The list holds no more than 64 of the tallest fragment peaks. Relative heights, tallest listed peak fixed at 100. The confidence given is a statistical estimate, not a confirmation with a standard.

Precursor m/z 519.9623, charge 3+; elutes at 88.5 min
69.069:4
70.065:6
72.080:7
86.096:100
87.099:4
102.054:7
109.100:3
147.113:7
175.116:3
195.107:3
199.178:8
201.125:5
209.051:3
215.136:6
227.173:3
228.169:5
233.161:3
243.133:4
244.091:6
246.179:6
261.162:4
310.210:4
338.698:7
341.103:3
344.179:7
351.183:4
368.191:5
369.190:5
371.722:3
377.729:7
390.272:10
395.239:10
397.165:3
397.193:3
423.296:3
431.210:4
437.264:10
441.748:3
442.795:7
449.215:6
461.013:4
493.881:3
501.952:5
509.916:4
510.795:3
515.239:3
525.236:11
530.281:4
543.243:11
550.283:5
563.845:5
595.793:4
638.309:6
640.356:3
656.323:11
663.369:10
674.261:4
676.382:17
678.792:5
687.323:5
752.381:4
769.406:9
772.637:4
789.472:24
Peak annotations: y1 at 147.113, y2 at 246.179, y6 at 676.382, y6^2+ at 338.698, y7 at 789.472, y7^2+ at 395.239, b2 at 244.091, b5 at 543.243, b6 at 656.323, b7 at 769.406, y2-18 at 228.169, y10-18^2+ at 563.845, b4-17 at 397.165, b5-18 at 525.236, b6-18 at 638.309, b7-17 at 752.381, a1 at 102.054, internal-LI-28 at 199.178, internal-LS at 201.125, internal-LI at 227.173, internal-IE at 243.133, internal-TEI at 344.179, internal-LSTE at 431.210, immonium V at 72.080, immonium L/I at 86.096, immonium L/I M+1 at 87.099
Peptide: ENGIELILSTEIVK
Est. probability: 99%
PTMs: none
Formula: C69H120N16O24
Precursor mass error: -0.7 ppm
Intensity explained: 62%
Cleavages seen: 7 of 13
Protein match: monodehydroascorbate reductase (NADH) (L484_013778, W9QI51)
Order not fixed by the main ion series: E1-N2, G3-E5, S9-I12

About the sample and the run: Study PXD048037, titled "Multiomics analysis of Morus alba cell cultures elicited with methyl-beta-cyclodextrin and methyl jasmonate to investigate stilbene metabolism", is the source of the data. The sample was obtained from Morus alba. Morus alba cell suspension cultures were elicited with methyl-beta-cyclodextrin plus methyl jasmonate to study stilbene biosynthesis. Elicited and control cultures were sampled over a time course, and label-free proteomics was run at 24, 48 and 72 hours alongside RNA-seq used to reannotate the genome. Experimental condition: material: suspension culture cells; extract: total protein, phenol extraction, tryptic digest; time: 24 h. The enzyme used for digestion was trypsin. Data were collected with CID fragmentation on 6550 iFunnel Q-TOF LC/MS.